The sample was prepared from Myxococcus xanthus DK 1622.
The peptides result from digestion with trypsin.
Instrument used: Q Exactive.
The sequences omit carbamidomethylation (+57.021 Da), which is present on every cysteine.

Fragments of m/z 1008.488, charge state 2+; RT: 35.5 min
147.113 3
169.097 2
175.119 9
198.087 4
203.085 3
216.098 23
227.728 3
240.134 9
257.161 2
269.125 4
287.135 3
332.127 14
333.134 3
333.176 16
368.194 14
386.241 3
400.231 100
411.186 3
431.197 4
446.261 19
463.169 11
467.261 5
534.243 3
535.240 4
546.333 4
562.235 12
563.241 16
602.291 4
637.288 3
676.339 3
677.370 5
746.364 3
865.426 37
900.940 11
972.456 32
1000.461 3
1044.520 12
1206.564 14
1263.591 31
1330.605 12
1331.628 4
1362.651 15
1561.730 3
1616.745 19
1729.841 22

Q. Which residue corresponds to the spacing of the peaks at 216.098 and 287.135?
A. The match is alanine (A): gap 71.037, residue mass 71.037.

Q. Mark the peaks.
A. y1 at 175.119, y3 at 400.231, y5 at 602.291, y8 at 972.456, y10 at 1206.564, y11 at 1263.591, y12 at 1362.651, y14 at 1561.730, y16 at 1729.841, y16^2 at 865.426, y17^2 at 900.940, b2 at 216.098, b3 at 287.135, b11 at 1044.520, b16 at 1616.745, b2-18 at 198.087, b3-18 at 269.125, b7-17 at 637.288, int AP at 169.097, int APA at 240.134, int PAAQ at 368.194, int PAAQV at 467.261

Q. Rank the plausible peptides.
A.
1) NTAPAAQVGPHPSWSDPQR [99%]

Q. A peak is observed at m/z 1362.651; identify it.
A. Peak at m/z 1362.651, assigned y12: the last 12 residues (VGPHPSWSDPQR), charge 1+.

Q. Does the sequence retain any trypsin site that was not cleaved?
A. None.

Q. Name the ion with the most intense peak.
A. That's y3 at m/z 400.231, in other words the last 3 residues (PQR), charge 1+.